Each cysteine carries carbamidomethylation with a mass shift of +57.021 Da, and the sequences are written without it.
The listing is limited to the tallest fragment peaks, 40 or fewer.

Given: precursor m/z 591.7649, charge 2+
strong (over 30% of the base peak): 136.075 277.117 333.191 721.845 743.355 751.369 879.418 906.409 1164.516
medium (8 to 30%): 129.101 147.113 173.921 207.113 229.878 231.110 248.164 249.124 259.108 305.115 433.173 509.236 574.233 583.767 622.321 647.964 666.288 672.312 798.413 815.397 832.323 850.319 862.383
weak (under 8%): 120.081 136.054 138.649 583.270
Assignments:
| m/z | ion |
|---|---|
| 147.11 | y1 +K |
| 333.19 | y2 +W |
| 672.31 | y5 +HSD |
| 906.41 | y7 +YA |
| 277.12 | b2 +EF |
| 129.10 | y1-H2O |
| 259.11 | b2-H2O |
| 832.32 | b7-H2O |
| 249.12 | a2 |
| 120.08 | imm. F |
| 136.08 | imm. Y |
Putative peptide: EFYAHSDWK, 99%
Monoisotopic mass: 1181.5142 Da | Precursor error: +0.9 ppm | Protein: NADH dehydrogenase [ubiquinone] 1 alpha subcomplex subunit 13 (ND-B16.6, Q9W402) | Residues: 134-142 | Observed mass: 1181.515 Da | Order not fixed by the main ion series: E1-F2, Y3-A4, H5-D7

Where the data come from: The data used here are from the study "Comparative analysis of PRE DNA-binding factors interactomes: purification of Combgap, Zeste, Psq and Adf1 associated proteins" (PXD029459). The biological material was derived from Drosophila melanogaster. Enzymatic digestion was performed using trypsin. Acquisition instrument: Orbitrap Fusion Lumos.